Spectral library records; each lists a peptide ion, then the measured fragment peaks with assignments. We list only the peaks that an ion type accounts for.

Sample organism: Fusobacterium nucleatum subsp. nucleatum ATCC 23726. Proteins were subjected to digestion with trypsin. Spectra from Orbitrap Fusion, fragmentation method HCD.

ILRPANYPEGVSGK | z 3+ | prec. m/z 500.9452
1) 129.10 27% = y1-H2O+
2) 130.09 9% = y1-NH3+
3) 136.08 100% = immonium Y
4) 147.11 16% = y1+
5) 199.18 9% = a2+
6) 204.13 9% = y2+
7) 283.14 5% = PAN internal
8) 284.12 10% = PEG internal
9) 291.17 24% = y3+
10) 337.18 11% = y7++
11) 383.19 5% = PEGV internal
12) 383.28 9% = b3+
13) 447.26 20% = y5+
14) 551.37 8% = b5+
15) 558.29 7% = y6-H2O+
16) 576.30 14% = y6+
17) 637.42 13% = a6+
18) 665.41 64% = b6+
19) 673.35 29% = y7+
Estimated probability: 0.99

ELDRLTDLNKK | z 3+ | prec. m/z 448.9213
1) 129.10 78% = y1-H2O+
2) 130.09 37% = y1-NH3+
3) 147.11 38% = y1+
4) 215.14 19% = a2+
5) 225.12 9% = b2-H2O+
6) 248.63 10% = b4-H2O++
7) 275.21 15% = y2+
8) 340.15 6% = b3-H2O+
9) 358.16 8% = b3+
10) 372.22 11% = y3-NH3+
11) 389.25 17% = y3+
12) 485.31 7% = y4-NH3+
13) 486.27 7% = DRLT internal
14) 496.25 100% = b4-H2O+
15) 502.33 16% = y4+
16) 551.82 8% = y9++
17) 609.34 15% = b5-H2O+
18) 617.36 23% = y5+
19) 718.41 6% = y6+
20) 825.41 24% = b7-H2O+
Estimated probability: 0.99